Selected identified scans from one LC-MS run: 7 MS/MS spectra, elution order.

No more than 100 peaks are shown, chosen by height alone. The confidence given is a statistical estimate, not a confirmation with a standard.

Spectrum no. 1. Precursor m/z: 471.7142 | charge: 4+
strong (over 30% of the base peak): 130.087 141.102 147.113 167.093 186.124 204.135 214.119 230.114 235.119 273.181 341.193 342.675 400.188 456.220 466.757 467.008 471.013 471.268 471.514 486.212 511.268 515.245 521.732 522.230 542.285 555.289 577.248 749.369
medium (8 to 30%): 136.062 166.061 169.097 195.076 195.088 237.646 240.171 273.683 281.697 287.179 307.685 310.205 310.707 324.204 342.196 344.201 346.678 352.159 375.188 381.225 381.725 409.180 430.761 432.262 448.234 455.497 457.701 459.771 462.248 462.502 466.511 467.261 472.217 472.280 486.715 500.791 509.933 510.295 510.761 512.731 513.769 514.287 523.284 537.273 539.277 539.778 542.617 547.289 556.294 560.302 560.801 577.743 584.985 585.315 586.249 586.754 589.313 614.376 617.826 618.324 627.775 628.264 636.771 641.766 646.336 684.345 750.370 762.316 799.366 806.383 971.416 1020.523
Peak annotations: 147.11: y1 | 432.26: y3 | 547.29: y4 | 684.35: y5 | 342.68: y5^2+ | 799.37: y6 | 400.19: y6^2+ | 457.70: y7^2+ | 971.42: y8 | 486.21: y8^2+ | 521.73: y9^2+ | 586.25: y10^2+ | 636.77: y11^2+ | 230.11: b2 | 515.25: b5 | 130.09: y1-NH3 | 512.73: y9-H2O^2+ | 577.25: y10-H2O^2+ | 577.74: y10-NH3^2+ | 627.78: y11-H2O^2+ | 628.26: y11-NH3^2+ | 762.32: y14-H2O^2+ | 486.72: y8^2+ M+1 | 522.23: y9^2+ M+1 | 586.75: y10^2+ M+1
Shortlist:
  TQLDGPTEAGDDHDREK | almost certain
PTMs: none | Chemical formula: C75H118N24O33 | Intensity explained: 26% | Backbone bonds with an ion: 12 of 16 | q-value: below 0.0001 | Order not fixed by the main ion series: T1-Q2, L3-G5, R15-E16

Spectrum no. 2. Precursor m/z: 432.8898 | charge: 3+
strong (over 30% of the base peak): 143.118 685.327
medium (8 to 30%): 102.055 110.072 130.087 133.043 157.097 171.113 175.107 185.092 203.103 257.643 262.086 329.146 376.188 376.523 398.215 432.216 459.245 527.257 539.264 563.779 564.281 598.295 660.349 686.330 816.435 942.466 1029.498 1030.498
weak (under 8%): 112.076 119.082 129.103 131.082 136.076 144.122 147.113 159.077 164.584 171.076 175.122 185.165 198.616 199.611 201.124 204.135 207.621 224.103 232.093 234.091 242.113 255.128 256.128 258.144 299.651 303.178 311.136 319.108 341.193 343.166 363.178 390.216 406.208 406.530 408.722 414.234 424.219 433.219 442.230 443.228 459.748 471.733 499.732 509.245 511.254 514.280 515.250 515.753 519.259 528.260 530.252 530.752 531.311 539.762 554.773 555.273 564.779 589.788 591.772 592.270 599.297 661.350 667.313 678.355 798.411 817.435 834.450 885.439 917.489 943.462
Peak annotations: 147.11: y1 | 204.14: y2 | 341.19: y3 | 398.22: y4 | 199.61: y4^2+ | 527.26: y5 | 598.30: y6 | 299.65: y6^2+ | 685.33: y7 | 343.17: y7^2+ | 798.41: y8 | 885.44: y9 | 942.47: y10 | 471.73: y10^2+ | 1029.50: y11 | 515.25: y11^2+ | 563.78: y12^2+ | 376.19: y12^3+ | 171.11: b2 | 129.10: y1-H2O | 130.09: y1-NH3 | 509.25: y5-H2O | 255.13: y5-H2O^2+ | 667.31: y7-H2O | 554.77: y12-H2O^2+ | 143.12: a2 | 131.08: SA-CO internal | 157.10: PS-CO internal | 159.08: SA internal | 185.09: PS internal | 201.12: SI internal | 224.10: PSG-H2O internal | 232.09: SGS internal | 242.11: PSG internal | 258.14: GSI internal | 329.15: PSGS internal | 442.23: PSGSI internal | 102.06: imm(E) | 110.07: imm(H) | 144.12: a2 M+1 | 376.52: y12^3+ M+1 | 443.23: PSGSI internal M+1 | 515.75: y11^2+ M+1 | 528.26: y5 M+1 | 555.27: y12-H2O^2+ M+1 | 564.28: y12^2+ M+1 | 564.78: y12^2+ M+2 | 599.30: y6 M+1 | 686.33: y7 M+1 | 943.46: y10 M+1 | 1030.50: y11 M+1
Shortlist:
  GIPSGSISAEGHGK | almost certain
PTMs: none | Chemical formula: C54H89N17O20 | Intensity explained: 63% | Backbone bonds with an ion: 12 of 13 | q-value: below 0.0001 | Order not fixed by the main ion series: G1-I2

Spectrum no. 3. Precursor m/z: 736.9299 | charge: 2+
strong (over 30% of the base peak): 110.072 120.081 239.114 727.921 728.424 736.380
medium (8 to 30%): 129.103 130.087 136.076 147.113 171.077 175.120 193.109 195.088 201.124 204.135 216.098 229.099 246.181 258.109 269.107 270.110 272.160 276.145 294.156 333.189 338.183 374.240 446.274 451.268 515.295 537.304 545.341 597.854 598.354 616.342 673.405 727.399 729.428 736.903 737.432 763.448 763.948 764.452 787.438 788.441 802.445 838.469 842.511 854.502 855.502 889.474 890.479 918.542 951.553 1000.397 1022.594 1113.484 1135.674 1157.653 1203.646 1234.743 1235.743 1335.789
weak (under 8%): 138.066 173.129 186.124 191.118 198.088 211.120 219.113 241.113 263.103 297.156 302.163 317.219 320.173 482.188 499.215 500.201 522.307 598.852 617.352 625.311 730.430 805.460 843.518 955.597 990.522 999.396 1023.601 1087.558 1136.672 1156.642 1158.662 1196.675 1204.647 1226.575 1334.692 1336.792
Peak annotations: 147.11: y1 | 204.14: y2 | 317.22: y3 | 374.24: y4 | 537.30: y5 | 838.47: y8 | 951.55: y9 | 1022.59: y10 | 1135.67: y11 | 1234.74: y12 | 1335.79: y13 | 239.11: b2 | 338.18: b3 | 451.27: b4 | 522.31: b5 | 1156.64: b11 | 129.10: y1-H2O | 130.09: y1-NH3 | 186.12: y2-H2O | 320.17: b3-H2O | 805.46: b8-H2O | 918.54: b9-H2O | 211.12: a2 | 727.92: precursor-H2O^2+ | 173.13: TV-CO internal | 201.12: TV internal | 110.07: imm(H) | 136.08: imm(Y) | 728.42: precursor-H2O^2+ M+1 | 1023.60: y10 M+1 | 1136.67: y11 M+1 | 1235.74: y12 M+1 | 1336.79: y13 M+1
Shortlist:
  HTVIALTSIYGIGK | almost certain
PTMs: none | Chemical formula: C68H113N17O19 | Intensity explained: 42% | Backbone bonds with an ion: 11 of 13 | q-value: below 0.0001 | Order not fixed by the main ion series: T7-I9
Probable second peptide in the scan: FDGNAC[Carbamidomethyl]VLLNNTSEQVIGTR (3+, m/z 736.70): 175.12: y1 | 263.10: b2 | 333.19: y3 | 446.27: y4 | 545.34: y5 | 673.41: y6 | 802.45: y7 | 889.47: y8 | 990.52: y9

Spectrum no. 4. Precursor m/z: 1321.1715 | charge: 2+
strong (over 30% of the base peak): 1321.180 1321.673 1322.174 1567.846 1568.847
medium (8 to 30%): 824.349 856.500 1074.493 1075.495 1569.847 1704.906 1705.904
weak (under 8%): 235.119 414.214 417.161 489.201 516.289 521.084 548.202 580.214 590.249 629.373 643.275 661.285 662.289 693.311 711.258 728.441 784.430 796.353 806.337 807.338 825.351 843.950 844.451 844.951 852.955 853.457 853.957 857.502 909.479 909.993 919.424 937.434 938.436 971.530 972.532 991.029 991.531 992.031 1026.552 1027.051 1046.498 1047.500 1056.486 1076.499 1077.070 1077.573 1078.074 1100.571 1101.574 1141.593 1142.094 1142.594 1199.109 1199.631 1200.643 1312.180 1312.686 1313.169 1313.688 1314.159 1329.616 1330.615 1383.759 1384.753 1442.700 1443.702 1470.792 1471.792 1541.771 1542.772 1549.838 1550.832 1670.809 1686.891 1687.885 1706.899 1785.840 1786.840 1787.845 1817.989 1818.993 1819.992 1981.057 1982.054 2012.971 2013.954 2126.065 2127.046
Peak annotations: 516.29: y5 | 629.37: y6 | 728.44: y7 | 856.50: y9 | 971.53: y10 | 1100.57: y11 | 1199.63: y12 | 1383.76: y14 | 1470.79: y15 | 1567.85: y16 | 784.43: y16^2+ | 1704.91: y17 | 852.96: y17^2+ | 1817.99: y18 | 1981.06: y19 | 991.03: y19^2+ | 1026.55: y20^2+ | 1077.07: y21^2+ | 1141.59: y22^2+ | 1199.11: y23^2+ | 489.20: b4 | 590.25: b5 | 661.29: b6 | 824.35: b7 | 937.43: b8 | 1074.49: b9 | 1329.62: b12 | 1442.70: b13 | 1541.77: b14 | 1670.81: b15 | 1785.84: b16 | 2012.97: b19 | 2126.07: b20 | 1549.84: y16-H2O | 1550.83: y16-NH3 | 1686.89: y17-H2O | 843.95: y17-H2O^2+ | 643.28: b6-H2O | 806.34: b7-H2O | 919.42: b8-H2O | 1056.49: b9-H2O | 796.35: a7 | 1046.50: a9 | 1321.18: precursor^2+ | 235.12: HP internal | 414.21: YIH internal | 417.16: DETA internal | 662.29: b6 M+1 | 807.34: b7-H2O M+1 | 825.35: b7 M+1 | 844.45: y17-H2O^2+ M+1 | 844.95: y17-H2O^2+ M+2 | 853.46: y17^2+ M+1 | 853.96: y17^2+ M+2 | 857.50: y9 M+1 | 938.44: b8 M+1 | 972.53: y10 M+1 | 991.53: y19^2+ M+1 | 992.03: y19^2+ M+2 | 1027.05: y20^2+ M+1 | 1047.50: a9 M+1 | 1075.50: b9 M+1 | 1076.50: b9 M+2 | 1077.57: y21^2+ M+1 | 1078.07: y21^2+ M+2 | 1101.57: y11 M+1 | 1142.09: y22^2+ M+1 | 1142.59: y22^2+ M+2 | 1200.64: y12 M+1 | 1321.67: precursor^2+ M+1 | 1322.17: precursor^2+ M+2 | 1330.62: b12 M+1 | 1384.75: y14 M+1 | 1443.70: b13 M+1 | 1471.79: y15 M+1 | 1542.77: b14 M+1 | 1568.85: y16 M+1 | 1569.85: y16 M+2 | 1687.89: y17-H2O M+1 | 1705.90: y17 M+1 | 1706.90: y17 M+2 | 1786.84: b16 M+1 | 1787.85: b16 M+2 | 1818.99: y18 M+1 | 1819.99: y18 M+2 | 1982.05: y19 M+1 | 2013.95: b19 M+1 | 2127.05: b20 M+1
Shortlist:
  MIDETAYIHPSAIVEDGAVIGANVR | almost certain
PTMs: none | Chemical formula: C115H185N31O38S | Intensity explained: 96% | Backbone bonds with an ion: 18 of 24 | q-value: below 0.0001 | Order not fixed by the main ion series: M1-I2, G17-A18, G21-R25

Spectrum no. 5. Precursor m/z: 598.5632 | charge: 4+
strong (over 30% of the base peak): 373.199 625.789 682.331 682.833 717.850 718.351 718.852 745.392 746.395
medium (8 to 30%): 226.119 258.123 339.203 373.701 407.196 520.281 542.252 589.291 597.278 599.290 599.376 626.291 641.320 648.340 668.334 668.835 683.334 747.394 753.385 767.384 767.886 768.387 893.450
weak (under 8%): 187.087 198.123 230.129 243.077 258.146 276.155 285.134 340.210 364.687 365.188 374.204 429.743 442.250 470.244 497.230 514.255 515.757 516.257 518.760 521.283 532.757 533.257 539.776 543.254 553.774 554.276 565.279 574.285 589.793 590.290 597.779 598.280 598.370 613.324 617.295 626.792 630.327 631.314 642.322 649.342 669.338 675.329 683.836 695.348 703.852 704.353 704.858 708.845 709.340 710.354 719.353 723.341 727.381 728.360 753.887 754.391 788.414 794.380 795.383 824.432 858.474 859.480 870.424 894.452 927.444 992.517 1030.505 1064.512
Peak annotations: 276.16: y2 | 407.20: y3 | 520.28: y4 | 648.34: y5 | 745.39: y6 | 373.20: y6^2+ | 858.47: y7 | 429.74: y7^2+ | 258.12: b2 | 542.25: b4 | 641.32: b5 | 728.36: b6 | 870.42: b8 | 927.44: b9 | 1064.51: b10 | 532.76: b10^2+ | 625.79: b12^2+ | 682.33: b13^2+ | 717.85: b14^2+ | 767.38: b15^2+ | 258.15: y2-H2O | 630.33: y5-H2O | 631.31: y5-NH3 | 727.38: y6-H2O | 788.41: y15-NH3^2+ | 708.85: b14-H2O^2+ | 230.13: a2 | 514.26: a4 | 613.32: a5 | 198.12: PQ-CO internal | 226.12: PQ internal | 285.13: FH internal | 339.20: LPQ internal | 470.24: PQLM internal | 599.29: PQLME internal | 340.21: LPQ internal M+1 | 373.70: y6^2+ M+1 | 374.20: y6^2+ M+2 | 521.28: y4 M+1 | 533.26: b10^2+ M+1 | 543.25: b4 M+1 | 626.29: b12^2+ M+1 | 626.79: b12^2+ M+2 | 642.32: b5 M+1 | 649.34: y5 M+1 | 682.83: b13^2+ M+1 | 683.33: b13^2+ M+2 | 683.84: b13^2+ M+3 | 709.34: b14-H2O^2+ M+1 | 718.35: b14^2+ M+1 | 718.85: b14^2+ M+2 | 719.35: b14^2+ M+3 | 746.40: y6 M+1 | 747.39: y6 M+2 | 767.89: b15^2+ M+1 | 768.39: b15^2+ M+2 | 859.48: y7 M+1
Shortlist:
  AWFHVSAAGHEGLAVLPQLMEK | almost certain
PTMs: none | Chemical formula: C110H167N29O29S | Intensity explained: 78% | Backbone bonds with an ion: 16 of 21 | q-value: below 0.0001 | Order not fixed by the main ion series: A1-W2, F3-H4, E11-G12, E21-K22

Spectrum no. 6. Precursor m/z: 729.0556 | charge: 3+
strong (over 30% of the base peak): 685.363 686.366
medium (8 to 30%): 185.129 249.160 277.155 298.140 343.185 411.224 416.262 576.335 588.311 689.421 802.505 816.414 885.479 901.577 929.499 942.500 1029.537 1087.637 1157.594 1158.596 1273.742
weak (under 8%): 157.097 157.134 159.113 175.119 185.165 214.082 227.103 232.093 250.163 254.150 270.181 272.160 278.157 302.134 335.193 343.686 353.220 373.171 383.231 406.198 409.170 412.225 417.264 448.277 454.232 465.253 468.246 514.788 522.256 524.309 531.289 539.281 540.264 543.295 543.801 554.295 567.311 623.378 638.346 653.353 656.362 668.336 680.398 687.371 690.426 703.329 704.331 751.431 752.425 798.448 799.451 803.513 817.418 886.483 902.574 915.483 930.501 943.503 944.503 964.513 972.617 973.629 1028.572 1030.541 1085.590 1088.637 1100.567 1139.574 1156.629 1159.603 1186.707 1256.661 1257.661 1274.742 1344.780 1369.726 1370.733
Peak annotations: 175.12: y1 | 416.26: y3 | 531.29: y4 | 588.31: y5 | 685.36: y6 | 343.19: y6^2+ | 798.45: y7 | 885.48: y8 | 942.50: y9 | 1029.54: y10 | 1100.57: y11 | 1157.59: y12 | 1256.66: y13 | 277.16: b2 | 406.20: b3 | 703.33: b6 | 816.41: b7 | 929.50: b8 | 1028.57: b9 | 1085.59: b10 | 1156.63: b11 | 668.34: y6-NH3 | 1139.57: y12-H2O | 249.16: a2 | 157.10: VG internal | 214.08: SGS-H2O internal | 227.10: EP internal | 232.09: SGS internal | 270.18: IVG internal | 298.14: PEA internal | 411.22: PEAI internal | 524.31: PEAII internal | 623.38: PEAIIV internal | 250.16: a2 M+1 | 278.16: b2 M+1 | 343.69: y6^2+ M+1 | 412.23: PEAI internal M+1 | 417.26: y3 M+1 | 686.37: y6 M+1 | 687.37: y6 M+2 | 704.33: b6 M+1 | 799.45: y7 M+1 | 817.42: b7 M+1 | 886.48: y8 M+1 | 930.50: b8 M+1 | 943.50: y9 M+1 | 944.50: y9 M+2 | 1030.54: y10 M+1 | 1158.60: y12 M+1 | 1159.60: y12 M+2 | 1257.66: y13 M+1
Shortlist:
  YLEPEAIIVGASGSLPGDLQR | almost certain
PTMs: none | Chemical formula: C97H157N25O32 | Intensity explained: 69% | Backbone bonds with an ion: 16 of 20 | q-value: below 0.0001 | Order not fixed by the main ion series: Y1-L2, P4-A6, L19-Q20
Probable second peptide in the scan: IASVDAVLLGAITSK (2+, m/z 729.43): 185.13: b2 | 272.16: b3 | 335.19: y3 | 448.28: y4 | 576.34: y6 | 656.36: b7 | 689.42: y7 | 802.51: y8 | 901.58: y9 | 972.62: y10 | 1087.64: y11 | 1186.71: y12 | 1273.74: y13 | 1344.78: y14

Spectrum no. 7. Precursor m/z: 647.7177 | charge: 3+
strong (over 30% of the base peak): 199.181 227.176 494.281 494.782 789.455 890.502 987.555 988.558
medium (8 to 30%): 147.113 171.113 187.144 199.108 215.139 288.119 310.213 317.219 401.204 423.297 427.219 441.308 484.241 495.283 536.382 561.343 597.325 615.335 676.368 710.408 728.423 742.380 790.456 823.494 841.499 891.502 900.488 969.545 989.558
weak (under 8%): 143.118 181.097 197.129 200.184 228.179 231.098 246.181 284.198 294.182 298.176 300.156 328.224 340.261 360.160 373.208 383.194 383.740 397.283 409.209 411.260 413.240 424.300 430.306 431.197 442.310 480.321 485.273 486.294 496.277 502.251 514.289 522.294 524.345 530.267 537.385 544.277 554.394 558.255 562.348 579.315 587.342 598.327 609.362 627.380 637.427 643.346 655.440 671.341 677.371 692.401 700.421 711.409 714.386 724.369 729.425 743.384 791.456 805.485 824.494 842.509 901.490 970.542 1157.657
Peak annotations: 147.11: y1 | 246.18: y2 | 317.22: y3 | 430.31: y4 | 561.34: y5 | 676.37: y6 | 789.46: y7 | 890.50: y8 | 987.56: y9 | 494.28: y9^2+ | 1157.66: y11 | 227.18: b2 | 340.26: b3 | 441.31: b4 | 554.39: b5 | 655.44: b6 | 841.50: b8 | 969.55: y9-H2O | 485.27: y9-H2O^2+ | 423.30: b4-H2O | 536.38: b5-H2O | 637.43: b6-H2O | 823.49: b8-H2O | 199.18: a2 | 143.12: GI-CO internal | 171.11: GI internal | 181.10: PT-H2O internal | 187.14: IT-CO internal | 197.13: IT-H2O internal | 199.11: PT internal | 215.14: IT internal | 231.10: TE internal | 284.20: LAV internal | 288.12: TEG internal | 300.16: EGI internal | 310.21: IIT-H2O internal | 328.22: IIT internal | 360.16: LDM internal | 401.20: ITEG internal | 427.22: PTLD internal | 431.20: DMLA internal | 558.26: PTLDM internal | 671.34: PTLDML internal | 200.18: a2 M+1 | 228.18: b2 M+1 | 424.30: b4-H2O M+1 | 442.31: b4 M+1 | 494.78: y9^2+ M+1 | 495.28: y9^2+ M+2 | 537.39: b5-H2O M+1 | 562.35: y5 M+1 | 677.37: y6 M+1 | 790.46: y7 M+1 | 791.46: y7 M+2 | 824.49: b8-H2O M+1 | 842.51: b8 M+1 | 891.50: y8 M+1 | 970.54: y9-H2O M+1 | 988.56: y9 M+1 | 989.56: y9 M+2
Shortlist:
  LIITITEGIPTLDMLAVK | almost certain
PTMs: none | Chemical formula: C89H157N19O26S | Intensity explained: 78% | Backbone bonds with an ion: 16 of 17 | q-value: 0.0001 | Order not fixed by the main ion series: none

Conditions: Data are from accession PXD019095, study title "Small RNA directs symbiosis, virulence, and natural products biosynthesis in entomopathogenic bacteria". The sample derives from Photorhabdus laumondii. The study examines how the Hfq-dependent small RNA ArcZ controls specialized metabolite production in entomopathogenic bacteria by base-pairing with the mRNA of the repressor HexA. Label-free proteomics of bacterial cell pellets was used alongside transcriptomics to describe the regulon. Cell pellets lysed in deoxycholate buffer, reduced with TCEP, alkylated with chloroacetamide, trypsin digested, desalted on C18 spin columns; nanoLC C18 30 min gradient on Q Exactive Plus, label-free quantification. Enzymatic digestion was performed using trypsin.